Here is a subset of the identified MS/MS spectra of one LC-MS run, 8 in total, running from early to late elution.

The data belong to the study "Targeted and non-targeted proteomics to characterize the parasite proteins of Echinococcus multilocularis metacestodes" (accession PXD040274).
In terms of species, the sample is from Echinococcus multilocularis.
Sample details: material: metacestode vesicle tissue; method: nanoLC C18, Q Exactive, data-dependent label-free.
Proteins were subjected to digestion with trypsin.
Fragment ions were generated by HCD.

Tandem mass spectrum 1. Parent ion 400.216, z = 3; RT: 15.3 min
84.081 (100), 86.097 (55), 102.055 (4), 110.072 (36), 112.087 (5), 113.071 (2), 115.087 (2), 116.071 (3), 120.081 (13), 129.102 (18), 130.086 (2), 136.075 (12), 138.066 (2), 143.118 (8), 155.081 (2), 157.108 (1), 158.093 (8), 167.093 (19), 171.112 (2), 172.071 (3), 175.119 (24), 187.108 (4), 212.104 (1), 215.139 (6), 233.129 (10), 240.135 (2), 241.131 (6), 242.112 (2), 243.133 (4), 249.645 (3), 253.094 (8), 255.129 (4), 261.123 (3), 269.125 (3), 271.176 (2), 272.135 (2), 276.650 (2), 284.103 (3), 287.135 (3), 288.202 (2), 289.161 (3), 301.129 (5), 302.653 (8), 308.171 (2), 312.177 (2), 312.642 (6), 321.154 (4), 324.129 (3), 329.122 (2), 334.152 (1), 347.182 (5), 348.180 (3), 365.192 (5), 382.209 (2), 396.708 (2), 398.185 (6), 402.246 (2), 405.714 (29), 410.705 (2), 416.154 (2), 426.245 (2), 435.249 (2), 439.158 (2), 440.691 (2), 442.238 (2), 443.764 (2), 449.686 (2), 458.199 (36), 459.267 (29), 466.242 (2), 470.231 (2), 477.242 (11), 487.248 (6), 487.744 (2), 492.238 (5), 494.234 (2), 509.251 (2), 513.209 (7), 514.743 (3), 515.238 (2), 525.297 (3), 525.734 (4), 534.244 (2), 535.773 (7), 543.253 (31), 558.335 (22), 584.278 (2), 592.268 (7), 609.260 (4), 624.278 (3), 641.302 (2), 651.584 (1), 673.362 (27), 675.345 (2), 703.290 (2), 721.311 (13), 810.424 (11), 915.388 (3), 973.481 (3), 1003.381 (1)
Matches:
* KPYHDVGNLR 99%
Cleavages seen: 9 of 9 | Residues whose order the peaks leave open: none
Annotated peaks: 175.119 = y1 | 288.202 = y2 | 402.246 = y3 | 459.267 = y4 | 558.335 = y5 | 673.362 = y6 | 810.424 = y7 | 405.714 = y7^2 | 973.481 = y8 | 487.248 = y8^2 | 535.773 = y9^2 | 641.302 = b5 | 321.154 = b5^2 | 157.108 = y1-H2O | 158.093 = y1-NH3 | 271.176 = y2-NH3 | 442.238 = y4-NH3 | 396.708 = y7-H2O^2 | 509.251 = b4-NH3 | 255.129 = b4-NH3^2 | 624.278 = b5-NH3 | 312.642 = b5-NH3^2 | 416.154 = int. YHD | 513.209 = int. PYHD | 84.081 = imm. K-NH3 | 86.097 = imm. L/I | 110.072 = imm. H | 112.087 = imm. R-NH3 | 136.075 = imm. Y

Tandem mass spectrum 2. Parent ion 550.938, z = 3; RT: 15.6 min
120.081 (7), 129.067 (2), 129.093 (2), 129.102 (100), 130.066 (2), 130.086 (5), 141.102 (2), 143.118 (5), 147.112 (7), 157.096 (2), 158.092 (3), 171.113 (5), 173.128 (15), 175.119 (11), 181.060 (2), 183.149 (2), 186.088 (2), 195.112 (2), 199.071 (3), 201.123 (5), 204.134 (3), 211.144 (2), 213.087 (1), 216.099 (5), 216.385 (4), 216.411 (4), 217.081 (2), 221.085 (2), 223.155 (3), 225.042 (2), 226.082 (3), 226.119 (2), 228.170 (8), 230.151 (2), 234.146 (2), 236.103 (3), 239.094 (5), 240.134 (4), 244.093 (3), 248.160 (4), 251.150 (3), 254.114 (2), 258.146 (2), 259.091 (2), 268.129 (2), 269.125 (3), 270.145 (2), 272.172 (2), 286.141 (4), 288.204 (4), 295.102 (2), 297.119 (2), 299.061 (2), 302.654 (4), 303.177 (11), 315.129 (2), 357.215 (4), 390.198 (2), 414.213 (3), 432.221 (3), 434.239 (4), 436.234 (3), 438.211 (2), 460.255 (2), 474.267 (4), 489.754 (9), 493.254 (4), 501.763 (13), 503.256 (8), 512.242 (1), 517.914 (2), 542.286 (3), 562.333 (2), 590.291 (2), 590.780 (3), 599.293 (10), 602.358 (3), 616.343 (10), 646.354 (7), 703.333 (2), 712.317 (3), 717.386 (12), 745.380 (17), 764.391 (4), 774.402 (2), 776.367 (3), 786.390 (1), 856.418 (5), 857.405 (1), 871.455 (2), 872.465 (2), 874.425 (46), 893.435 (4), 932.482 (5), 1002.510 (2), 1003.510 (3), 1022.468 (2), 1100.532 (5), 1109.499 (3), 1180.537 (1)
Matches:
* VKENASEESDKWTK 90%
Cleavages seen: 12 of 13 | Residues whose order the peaks leave open: S9-D10
Annotated peaks: 147.112 = y1 | 248.160 = y2 | 434.239 = y3 | 562.333 = y4 | 764.391 = y6 | 893.435 = y7 | 1022.468 = y8 | 1109.499 = y9 | 1180.537 = y10 | 590.780 = y10^2 | 712.317 = y12^2 | 776.367 = y13^2 | 517.914 = y13^3 | 228.170 = b2 | 357.215 = b3 | 542.286 = b5 | 129.102 = y1-H2O | 130.086 = y1-NH3 | 230.151 = y2-H2O | 438.211 = y7-H2O^2 | 211.144 = b2-NH3
Likely also present: VASQASVSTPR (2+, m/z 551.80): 171.113 = b2 | 175.119 = y1 | 258.146 = b3 | 272.172 = y2 | 646.354 = y6 | 717.386 = y7 | 932.482 = y9 | 1003.510 = y10

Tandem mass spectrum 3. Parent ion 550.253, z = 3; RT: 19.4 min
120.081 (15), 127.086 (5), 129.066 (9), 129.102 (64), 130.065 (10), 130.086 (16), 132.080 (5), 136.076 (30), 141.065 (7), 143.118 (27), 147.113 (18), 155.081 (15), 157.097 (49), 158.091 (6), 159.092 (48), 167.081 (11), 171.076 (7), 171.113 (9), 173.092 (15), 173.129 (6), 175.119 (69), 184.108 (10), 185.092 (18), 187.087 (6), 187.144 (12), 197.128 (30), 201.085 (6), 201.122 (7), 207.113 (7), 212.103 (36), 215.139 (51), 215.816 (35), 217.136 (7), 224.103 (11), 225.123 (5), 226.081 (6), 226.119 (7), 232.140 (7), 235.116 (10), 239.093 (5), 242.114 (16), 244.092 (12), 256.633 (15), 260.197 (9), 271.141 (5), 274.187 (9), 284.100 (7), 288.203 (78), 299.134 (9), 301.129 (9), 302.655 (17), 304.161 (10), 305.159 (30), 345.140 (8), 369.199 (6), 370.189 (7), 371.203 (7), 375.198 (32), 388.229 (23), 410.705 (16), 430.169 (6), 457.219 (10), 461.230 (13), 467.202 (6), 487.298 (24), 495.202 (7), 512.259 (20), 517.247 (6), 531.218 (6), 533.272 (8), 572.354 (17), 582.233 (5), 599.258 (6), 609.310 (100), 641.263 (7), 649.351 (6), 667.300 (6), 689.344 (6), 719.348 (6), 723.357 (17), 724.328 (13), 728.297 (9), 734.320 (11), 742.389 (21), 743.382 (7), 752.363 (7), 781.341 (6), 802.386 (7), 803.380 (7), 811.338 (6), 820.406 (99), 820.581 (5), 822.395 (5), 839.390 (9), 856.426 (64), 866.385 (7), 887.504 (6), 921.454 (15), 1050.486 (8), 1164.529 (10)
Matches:
* SPGGWNETPNPHAER 99%
Cleavages seen: 13 of 14 | Residues whose order the peaks leave open: S1-P2
Annotated peaks: 175.119 = y1 | 304.161 = y2 | 375.198 = y3 | 512.259 = y4 | 256.633 = y4^2 | 609.310 = y5 | 305.159 = y5^2 | 723.357 = y6 | 820.406 = y7 | 410.705 = y7^2 | 921.454 = y8 | 461.230 = y8^2 | 1050.486 = y9 | 1164.529 = y10 | 185.092 = b2 | 242.114 = b3 | 299.134 = b4 | 599.258 = b6 | 728.297 = b7 | 158.091 = y1-NH3 | 802.386 = y7-H2O | 803.380 = y7-NH3 | 667.300 = y11-NH3^2 | 724.328 = y13-NH3^2 | 167.081 = b2-H2O | 224.103 = b3-H2O | 467.202 = b5-H2O | 582.233 = b6-NH3 | 811.338 = b8-H2O | 157.097 = a2 | 271.141 = a4 | 127.086 = int. PG-CO | 155.081 = int. PG | 173.092 = int. AE-CO | 184.108 = int. PN-CO | 201.085 = int. AE | 212.103 = int. PN | 226.081 = int. NE-H2O | 244.092 = int. NE | 301.129 = int. WN | 345.140 = int. NET | 430.169 = int. WNE | 531.218 = int. WNET | 159.092 = imm. W

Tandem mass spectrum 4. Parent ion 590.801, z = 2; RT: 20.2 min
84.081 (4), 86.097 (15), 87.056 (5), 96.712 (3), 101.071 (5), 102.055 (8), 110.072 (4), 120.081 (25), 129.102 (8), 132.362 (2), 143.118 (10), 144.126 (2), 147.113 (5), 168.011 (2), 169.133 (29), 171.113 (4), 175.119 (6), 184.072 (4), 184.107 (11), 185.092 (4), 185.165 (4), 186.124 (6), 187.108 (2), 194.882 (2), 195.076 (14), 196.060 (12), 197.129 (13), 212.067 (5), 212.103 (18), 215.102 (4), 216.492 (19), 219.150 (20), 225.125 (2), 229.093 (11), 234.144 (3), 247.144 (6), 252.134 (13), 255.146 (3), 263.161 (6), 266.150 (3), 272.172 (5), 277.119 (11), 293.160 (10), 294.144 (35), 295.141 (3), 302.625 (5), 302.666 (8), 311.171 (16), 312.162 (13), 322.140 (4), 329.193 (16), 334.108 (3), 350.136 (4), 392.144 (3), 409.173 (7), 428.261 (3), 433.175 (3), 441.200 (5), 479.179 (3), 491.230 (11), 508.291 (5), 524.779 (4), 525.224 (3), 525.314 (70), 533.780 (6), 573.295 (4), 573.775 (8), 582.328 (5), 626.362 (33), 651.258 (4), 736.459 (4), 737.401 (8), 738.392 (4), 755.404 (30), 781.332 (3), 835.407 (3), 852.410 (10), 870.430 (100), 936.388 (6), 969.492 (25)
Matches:
* NPVDETPVGPR 99%
Cleavages seen: 10 of 10 | Residues whose order the peaks leave open: none
Annotated peaks: 175.119 = y1 | 272.172 = y2 | 329.193 = y3 | 428.261 = y4 | 525.314 = y5 | 263.161 = y5^2 | 626.362 = y6 | 755.404 = y7 | 870.430 = y8 | 969.492 = y9 | 533.780 = y10^2 | 212.103 = b2 | 311.171 = b3 | 852.410 = b8 | 255.146 = y2-NH3 | 508.291 = y5-NH3 | 524.779 = y10-H2O^2 | 195.076 = b2-NH3 | 293.160 = b3-H2O | 294.144 = b3-NH3 | 409.173 = b4-NH3 | 87.056 = a1 | 184.107 = a2 | 169.133 = int. PV-CO | 187.108 = int. VD-CO | 197.129 = int. PV | 215.102 = int. VD | 441.200 = int. PVDE | 102.055 = imm. E

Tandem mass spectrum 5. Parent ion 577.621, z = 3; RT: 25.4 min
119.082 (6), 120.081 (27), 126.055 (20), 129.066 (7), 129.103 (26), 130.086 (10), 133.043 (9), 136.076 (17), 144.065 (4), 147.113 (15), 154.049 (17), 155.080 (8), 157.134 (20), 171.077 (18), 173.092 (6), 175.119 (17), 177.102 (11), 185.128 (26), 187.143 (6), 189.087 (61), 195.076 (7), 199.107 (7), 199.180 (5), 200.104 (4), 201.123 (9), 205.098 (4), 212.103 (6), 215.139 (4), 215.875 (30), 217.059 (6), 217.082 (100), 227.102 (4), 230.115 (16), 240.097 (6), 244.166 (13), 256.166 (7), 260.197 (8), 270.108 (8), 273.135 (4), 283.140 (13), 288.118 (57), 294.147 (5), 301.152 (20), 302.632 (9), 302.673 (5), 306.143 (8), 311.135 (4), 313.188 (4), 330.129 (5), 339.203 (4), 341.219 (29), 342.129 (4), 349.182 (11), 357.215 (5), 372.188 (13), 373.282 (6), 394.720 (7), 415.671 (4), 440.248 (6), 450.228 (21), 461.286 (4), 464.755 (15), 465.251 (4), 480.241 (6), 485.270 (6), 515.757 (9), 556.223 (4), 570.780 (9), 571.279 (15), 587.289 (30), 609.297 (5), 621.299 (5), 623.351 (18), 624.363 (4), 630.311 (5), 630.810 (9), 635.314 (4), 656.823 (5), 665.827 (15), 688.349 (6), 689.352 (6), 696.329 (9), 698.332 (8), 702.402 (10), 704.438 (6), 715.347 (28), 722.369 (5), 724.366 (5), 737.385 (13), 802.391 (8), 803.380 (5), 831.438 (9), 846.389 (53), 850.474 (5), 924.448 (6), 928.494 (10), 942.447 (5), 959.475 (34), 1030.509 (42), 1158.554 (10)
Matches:
* SEALATQALMQHTSSR 99%
Cleavages seen: 13 of 15 | Residues whose order the peaks leave open: S1-E2
Annotated peaks: 175.119 = y1 | 349.182 = y3 | 450.228 = y4 | 587.289 = y5 | 294.147 = y5^2 | 715.347 = y6 | 846.389 = y7 | 959.475 = y8 | 480.241 = y8^2 | 1030.509 = y9 | 515.757 = y9^2 | 1158.554 = y10 | 630.311 = y11^2 | 665.827 = y12^2 | 722.369 = y13^2 | 217.082 = b2 | 288.118 = b3 | 942.447 = y8-NH3 | 570.780 = y10-H2O^2 | 571.279 = y10-NH3^2 | 621.299 = y11-H2O^2 | 656.823 = y12-H2O^2 | 270.108 = b3-H2O | 189.087 = a2 | 155.080 = int. AT-H2O | 157.134 = int. AL-CO | 173.092 = int. AT | 185.128 = int. AL | 200.104 = int. QA | 212.103 = int. TQ-H2O | 230.115 = int. TQ | 256.166 = int. ALA | 283.140 = int. ATQ-H2O | 301.152 = int. ATQ | 313.188 = int. QAL | 357.215 = int. ALAT | 372.188 = int. ATQA

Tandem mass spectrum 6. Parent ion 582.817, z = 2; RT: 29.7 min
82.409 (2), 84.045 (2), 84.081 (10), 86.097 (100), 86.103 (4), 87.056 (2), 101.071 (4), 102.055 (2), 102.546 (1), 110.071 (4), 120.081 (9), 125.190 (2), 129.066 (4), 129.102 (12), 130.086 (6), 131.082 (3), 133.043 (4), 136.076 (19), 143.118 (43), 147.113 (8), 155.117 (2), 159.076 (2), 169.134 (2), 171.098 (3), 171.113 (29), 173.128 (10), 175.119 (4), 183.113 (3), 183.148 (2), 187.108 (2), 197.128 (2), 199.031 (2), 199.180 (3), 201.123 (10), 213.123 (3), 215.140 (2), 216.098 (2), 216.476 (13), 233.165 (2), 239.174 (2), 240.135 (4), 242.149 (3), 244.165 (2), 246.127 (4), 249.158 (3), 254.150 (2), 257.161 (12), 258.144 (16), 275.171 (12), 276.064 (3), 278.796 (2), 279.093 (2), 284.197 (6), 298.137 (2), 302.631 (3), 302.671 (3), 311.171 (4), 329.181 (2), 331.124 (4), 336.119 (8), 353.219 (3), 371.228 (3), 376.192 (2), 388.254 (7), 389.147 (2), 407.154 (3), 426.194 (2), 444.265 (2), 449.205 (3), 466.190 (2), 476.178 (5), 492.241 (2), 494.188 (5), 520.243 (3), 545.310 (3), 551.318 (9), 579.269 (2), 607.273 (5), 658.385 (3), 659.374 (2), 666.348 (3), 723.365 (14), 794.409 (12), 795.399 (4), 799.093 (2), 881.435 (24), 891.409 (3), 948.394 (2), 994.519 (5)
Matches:
* GLLSAGDYIQK 99%
Cleavages seen: 9 of 10 | Residues whose order the peaks leave open: G1-L2
Annotated peaks: 147.113 = y1 | 275.171 = y2 | 388.254 = y3 | 551.318 = y4 | 666.348 = y5 | 723.365 = y6 | 794.409 = y7 | 881.435 = y8 | 994.519 = y9 | 171.113 = b2 | 284.197 = b3 | 371.228 = b4 | 129.102 = y1-H2O | 130.086 = y1-NH3 | 257.161 = y2-H2O | 258.144 = y2-NH3 | 353.219 = b4-H2O | 143.118 = a2 | 129.066 = int. AG | 131.082 = int. SA-CO | 159.076 = int. SA | 173.128 = int. LS-CO | 183.113 = int. LS-H2O | 201.123 = int. LS | 216.098 = int. SAG | 242.149 = int. IQ | 329.181 = int. LSAG | 331.124 = int. SAGD | 336.119 = int. GDY | 407.154 = int. AGDY | 449.205 = int. GDYI | 520.243 = int. DYIQ | 84.045 = imm. Q-NH3 | 84.081 = imm. K-NH3 | 86.097 = imm. L/I | 101.071 = imm. Q | 136.076 = imm. Y

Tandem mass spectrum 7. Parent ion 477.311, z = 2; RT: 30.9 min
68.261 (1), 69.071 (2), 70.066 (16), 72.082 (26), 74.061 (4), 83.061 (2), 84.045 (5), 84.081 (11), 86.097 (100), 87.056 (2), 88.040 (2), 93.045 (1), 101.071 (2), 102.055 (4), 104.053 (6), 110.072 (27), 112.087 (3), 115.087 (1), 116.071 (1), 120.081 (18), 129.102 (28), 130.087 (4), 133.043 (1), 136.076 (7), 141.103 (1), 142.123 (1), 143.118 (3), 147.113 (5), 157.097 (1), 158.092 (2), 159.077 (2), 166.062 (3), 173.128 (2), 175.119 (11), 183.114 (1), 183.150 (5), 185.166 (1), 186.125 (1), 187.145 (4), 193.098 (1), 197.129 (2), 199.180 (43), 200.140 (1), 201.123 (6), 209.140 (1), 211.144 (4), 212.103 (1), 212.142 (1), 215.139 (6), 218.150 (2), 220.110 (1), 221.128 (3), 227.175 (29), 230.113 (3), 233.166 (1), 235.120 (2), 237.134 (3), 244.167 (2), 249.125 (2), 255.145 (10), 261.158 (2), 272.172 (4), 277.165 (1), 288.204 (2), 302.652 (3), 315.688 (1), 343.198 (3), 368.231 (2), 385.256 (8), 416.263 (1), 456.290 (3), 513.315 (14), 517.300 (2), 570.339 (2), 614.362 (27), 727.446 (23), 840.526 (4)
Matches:
* ILITGALPR 99%
Cleavages seen: 8 of 8 | Residues whose order the peaks leave open: none
Annotated peaks: 175.119 = y1 | 272.172 = y2 | 385.256 = y3 | 456.290 = y4 | 513.315 = y5 | 614.362 = y6 | 727.446 = y7 | 840.526 = y8 | 227.175 = b2 | 158.092 = y1-NH3 | 255.145 = y2-NH3 | 368.231 = y3-NH3 | 199.180 = a2 | 159.077 = int. TG | 183.150 = int. LP-CO | 187.145 = int. IT-CO | 197.129 = int. IT-H2O | 211.144 = int. LP | 212.103 = int. TGA-H2O | 215.139 = int. IT | 230.113 = int. TGA | 343.198 = int. ITGA | 70.066 = imm. P | 74.061 = imm. T | 86.097 = imm. L/I | 112.087 = imm. R-NH3

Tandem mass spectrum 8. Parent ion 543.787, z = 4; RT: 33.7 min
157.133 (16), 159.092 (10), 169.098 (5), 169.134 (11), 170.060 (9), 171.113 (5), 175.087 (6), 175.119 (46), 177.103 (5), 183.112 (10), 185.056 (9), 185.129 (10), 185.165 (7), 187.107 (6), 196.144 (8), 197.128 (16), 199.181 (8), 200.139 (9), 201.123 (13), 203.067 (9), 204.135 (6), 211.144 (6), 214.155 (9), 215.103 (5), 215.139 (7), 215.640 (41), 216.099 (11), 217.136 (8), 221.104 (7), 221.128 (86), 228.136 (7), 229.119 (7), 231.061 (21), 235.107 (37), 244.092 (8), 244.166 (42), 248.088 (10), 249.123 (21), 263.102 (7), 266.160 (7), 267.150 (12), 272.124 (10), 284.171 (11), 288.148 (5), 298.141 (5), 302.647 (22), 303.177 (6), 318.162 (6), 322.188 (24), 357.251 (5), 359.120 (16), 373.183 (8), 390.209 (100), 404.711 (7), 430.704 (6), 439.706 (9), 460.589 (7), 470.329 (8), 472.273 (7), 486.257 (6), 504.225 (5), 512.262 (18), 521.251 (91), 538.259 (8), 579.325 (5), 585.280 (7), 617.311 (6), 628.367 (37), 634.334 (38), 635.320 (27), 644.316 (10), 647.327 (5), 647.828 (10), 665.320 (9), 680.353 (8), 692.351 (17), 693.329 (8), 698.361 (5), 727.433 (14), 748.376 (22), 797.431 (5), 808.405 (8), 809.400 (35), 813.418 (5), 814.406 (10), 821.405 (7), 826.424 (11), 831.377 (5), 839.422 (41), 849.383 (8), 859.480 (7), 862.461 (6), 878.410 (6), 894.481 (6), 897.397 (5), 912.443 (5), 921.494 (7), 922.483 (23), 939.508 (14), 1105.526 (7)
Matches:
* QLMRPAEIKEDLNLMSQR 99%
Cleavages seen: 9 of 17 | Residues whose order the peaks leave open: Q1-E7, E10-L12
Annotated peaks: 175.119 = y1 | 303.177 = y2 | 390.209 = y3 | 521.251 = y4 | 634.334 = y5 | 748.376 = y6 | 1105.526 = y9 | 617.311 = y10^2 | 826.424 = b7 | 939.508 = b8 | 373.183 = y3-NH3 | 504.225 = y4-NH3 | 813.418 = y14-H2O^2 | 512.262 = b4-NH3 | 680.353 = b6-NH3 | 809.400 = b7-NH3 | 404.711 = b7-H2O^2 | 921.494 = b8-H2O | 922.483 = b8-NH3 | 647.828 = b11-NH3^2 | 214.155 = a2 | 298.141 = int. PAE | 486.257 = int. IKED